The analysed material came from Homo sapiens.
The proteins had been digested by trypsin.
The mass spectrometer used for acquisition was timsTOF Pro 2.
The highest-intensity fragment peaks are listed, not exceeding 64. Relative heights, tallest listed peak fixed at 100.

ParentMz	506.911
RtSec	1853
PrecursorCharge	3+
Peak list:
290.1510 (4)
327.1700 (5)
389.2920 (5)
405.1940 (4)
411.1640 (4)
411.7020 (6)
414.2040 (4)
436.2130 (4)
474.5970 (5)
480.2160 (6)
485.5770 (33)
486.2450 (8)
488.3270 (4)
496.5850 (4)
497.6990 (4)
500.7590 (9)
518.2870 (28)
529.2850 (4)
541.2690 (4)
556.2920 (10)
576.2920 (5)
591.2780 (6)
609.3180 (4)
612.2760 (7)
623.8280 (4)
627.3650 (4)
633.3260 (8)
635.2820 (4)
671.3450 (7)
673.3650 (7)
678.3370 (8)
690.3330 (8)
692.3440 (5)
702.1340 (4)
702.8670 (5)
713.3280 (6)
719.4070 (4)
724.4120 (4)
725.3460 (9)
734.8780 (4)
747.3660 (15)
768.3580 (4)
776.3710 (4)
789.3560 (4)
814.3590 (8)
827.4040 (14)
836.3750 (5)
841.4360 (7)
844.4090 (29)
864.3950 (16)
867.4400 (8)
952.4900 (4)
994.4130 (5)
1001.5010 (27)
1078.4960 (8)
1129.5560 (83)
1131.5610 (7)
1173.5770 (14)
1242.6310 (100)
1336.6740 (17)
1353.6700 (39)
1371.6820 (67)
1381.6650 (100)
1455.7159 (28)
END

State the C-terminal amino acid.
Arginine (R).

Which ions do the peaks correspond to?
ion	m/z
y4	518.2870
y5	633.3260
y6	690.3330
y7	747.3660
y8	844.4090
y9^2	500.7590
y10	1129.5560
y11	1242.6310
y12	1371.6820
y8-17	827.4040
y8-17^2	414.2040
y12-18	1353.6700
prec-64^3	485.5770

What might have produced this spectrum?
  M(ox)ELERPGGN(deam)EITR [98%]

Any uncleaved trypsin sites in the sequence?
Zero missed sites.

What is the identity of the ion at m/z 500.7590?
m/z 500.7590 = y9^2; the last 9 residues (RPGGNEITR), charge 2+.

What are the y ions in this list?
y4, y5, y6, y7, y8, y9, y10, y11 and y12.

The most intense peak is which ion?
m/z 1242.6310 is identified as y11, representing the last 11 residues (LERPGGNEITR), charge 1+.